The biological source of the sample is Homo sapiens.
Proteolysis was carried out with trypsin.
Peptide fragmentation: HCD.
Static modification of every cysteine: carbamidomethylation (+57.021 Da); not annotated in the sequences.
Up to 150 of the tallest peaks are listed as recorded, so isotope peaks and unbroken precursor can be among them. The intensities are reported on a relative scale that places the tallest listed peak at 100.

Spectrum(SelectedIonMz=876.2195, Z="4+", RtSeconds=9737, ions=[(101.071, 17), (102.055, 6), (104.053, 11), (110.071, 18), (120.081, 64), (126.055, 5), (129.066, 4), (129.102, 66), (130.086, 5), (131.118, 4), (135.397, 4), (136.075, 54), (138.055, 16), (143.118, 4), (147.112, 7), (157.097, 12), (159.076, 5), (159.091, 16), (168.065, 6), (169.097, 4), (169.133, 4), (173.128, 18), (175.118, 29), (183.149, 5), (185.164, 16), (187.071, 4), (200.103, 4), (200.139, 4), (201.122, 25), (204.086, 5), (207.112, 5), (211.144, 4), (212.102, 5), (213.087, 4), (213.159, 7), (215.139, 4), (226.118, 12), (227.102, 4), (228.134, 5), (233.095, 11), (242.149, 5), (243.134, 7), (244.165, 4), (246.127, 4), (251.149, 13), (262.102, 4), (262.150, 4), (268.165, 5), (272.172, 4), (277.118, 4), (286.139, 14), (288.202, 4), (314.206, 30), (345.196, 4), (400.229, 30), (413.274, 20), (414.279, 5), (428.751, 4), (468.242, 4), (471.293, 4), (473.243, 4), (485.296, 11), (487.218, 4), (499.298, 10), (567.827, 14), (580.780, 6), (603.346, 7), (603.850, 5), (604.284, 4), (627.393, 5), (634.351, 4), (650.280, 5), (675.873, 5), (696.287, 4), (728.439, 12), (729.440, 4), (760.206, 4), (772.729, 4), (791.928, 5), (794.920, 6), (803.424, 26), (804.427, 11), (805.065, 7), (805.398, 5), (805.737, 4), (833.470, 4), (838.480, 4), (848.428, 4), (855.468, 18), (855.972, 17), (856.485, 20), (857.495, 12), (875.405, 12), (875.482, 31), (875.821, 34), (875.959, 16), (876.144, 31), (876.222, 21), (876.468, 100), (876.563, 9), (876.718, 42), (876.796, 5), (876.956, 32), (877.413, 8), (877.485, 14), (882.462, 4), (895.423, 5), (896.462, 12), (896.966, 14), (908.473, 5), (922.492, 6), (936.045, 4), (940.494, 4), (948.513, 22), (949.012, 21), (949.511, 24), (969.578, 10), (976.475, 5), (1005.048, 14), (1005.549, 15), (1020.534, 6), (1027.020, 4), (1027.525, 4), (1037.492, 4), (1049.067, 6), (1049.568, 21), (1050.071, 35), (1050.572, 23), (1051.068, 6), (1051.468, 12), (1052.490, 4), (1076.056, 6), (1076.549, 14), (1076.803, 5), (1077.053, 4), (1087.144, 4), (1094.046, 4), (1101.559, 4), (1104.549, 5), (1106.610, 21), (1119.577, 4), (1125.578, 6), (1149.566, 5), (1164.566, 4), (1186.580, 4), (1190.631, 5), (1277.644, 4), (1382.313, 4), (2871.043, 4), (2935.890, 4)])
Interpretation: KGVLETFSGTETNKIWPYVYAFLQTKVPQR isolated at M+1
P(correct): 90%
Calculated mass: 3499.8504 Da
Share of listed intensity explained: 33%
Bonds covered: 13 of 29
Protein: GTP:AMP phosphotransferase AK3, mitochondrial (AK3, Q9UIJ7)
Location: 190-219
Species: Homo sapiens
Neutral mass: 3500.849 Da (M+1 peak)
Ions assigned: immonium F 120.081, immonium Y 136.075, y3 400.229, y1 175.118, b15(2+) 803.424, y15(2+) M+2 949.511, y15(2+) 948.513, y15(2+) M+1 949.012, y7 856.485, y14(2+) 855.468, y14(2+) M+1 855.972, immonium Q 101.071, immonium W 159.091, y16(2+) M+1 1005.549, y16(2+) 1005.048, b16(2+) M+1 896.966, b19(2+) M+1 1076.549, y6 728.439, y7 M+1 857.495, b16(2+) 896.462, y8(2+) 485.296, y8 969.578, y4 499.298, b19(2+) 1076.056, b10 1020.534, immonium E 102.055, b15-NH3(2+) 794.920, y5 627.393, b3-NH3 268.165, b11 1149.566, y11(2+) 675.873, y7-H2O 838.480, y6 M+1 729.440, b23(3+) 882.462, b19(2+) M+2 1077.053, y7(2+) 428.751, b2-NH3 169.097, internal LQTK 471.293